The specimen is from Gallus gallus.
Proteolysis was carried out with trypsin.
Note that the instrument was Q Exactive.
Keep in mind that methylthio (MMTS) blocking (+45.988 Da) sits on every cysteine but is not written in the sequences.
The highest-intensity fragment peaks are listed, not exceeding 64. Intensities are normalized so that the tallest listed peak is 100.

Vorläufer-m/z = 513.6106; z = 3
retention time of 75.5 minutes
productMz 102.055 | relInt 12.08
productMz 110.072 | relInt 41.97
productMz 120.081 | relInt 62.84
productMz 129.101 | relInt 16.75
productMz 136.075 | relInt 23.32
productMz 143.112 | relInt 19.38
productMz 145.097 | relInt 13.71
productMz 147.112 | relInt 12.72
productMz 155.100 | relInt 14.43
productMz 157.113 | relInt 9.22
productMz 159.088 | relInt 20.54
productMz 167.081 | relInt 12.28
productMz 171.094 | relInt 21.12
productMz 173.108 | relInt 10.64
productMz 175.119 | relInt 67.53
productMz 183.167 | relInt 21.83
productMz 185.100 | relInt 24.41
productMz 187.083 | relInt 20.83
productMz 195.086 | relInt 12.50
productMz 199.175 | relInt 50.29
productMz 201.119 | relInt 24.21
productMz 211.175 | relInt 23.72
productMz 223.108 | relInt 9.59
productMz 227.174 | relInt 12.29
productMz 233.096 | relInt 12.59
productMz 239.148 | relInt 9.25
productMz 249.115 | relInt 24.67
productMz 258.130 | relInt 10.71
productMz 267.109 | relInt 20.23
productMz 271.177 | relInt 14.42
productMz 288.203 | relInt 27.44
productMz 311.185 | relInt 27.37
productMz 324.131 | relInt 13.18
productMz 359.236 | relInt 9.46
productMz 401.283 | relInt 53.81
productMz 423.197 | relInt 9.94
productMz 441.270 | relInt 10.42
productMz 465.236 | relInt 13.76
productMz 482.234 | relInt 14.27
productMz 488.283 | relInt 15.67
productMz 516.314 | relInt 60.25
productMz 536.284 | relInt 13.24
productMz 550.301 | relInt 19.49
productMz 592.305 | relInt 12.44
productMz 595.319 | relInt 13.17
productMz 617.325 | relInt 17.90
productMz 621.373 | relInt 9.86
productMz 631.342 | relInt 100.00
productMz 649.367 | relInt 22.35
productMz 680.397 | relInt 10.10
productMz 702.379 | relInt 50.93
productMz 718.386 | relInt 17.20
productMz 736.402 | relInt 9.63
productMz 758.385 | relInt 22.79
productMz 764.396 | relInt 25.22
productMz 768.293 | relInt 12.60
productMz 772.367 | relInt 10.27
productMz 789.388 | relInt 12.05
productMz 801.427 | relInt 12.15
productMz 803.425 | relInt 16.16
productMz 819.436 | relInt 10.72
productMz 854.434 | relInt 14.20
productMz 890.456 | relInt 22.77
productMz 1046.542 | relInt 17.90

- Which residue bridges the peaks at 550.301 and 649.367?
  Gap of 99.066 observed, consistent with residue mass 99.068 for valine (V).

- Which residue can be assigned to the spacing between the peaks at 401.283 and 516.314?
  The spacing of 115.031 matches aspartate (D), whose residue mass is 115.027.

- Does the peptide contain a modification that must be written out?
  No, nothing to report.

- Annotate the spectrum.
  175.119 y1, 288.203 y2, 401.283 y3, 516.314 y4, 631.342 y5, 702.379 y6, 803.425 y7, 890.456 y8, 1046.542 y10, 592.305 y11^2, 227.174 b2, 550.301 b5, 649.367 b6, 736.402 b7, 271.177 y2-17, 718.386 b7-18, 819.436 b8-18, 621.373 a6, 195.086 internal-HG, 267.109 internal-EH, 324.131 internal-EHG, 423.197 internal-EHGV, 102.055 imm. E, 110.072 imm. H

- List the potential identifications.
  - LIEHGVSTADDLLR - 0.99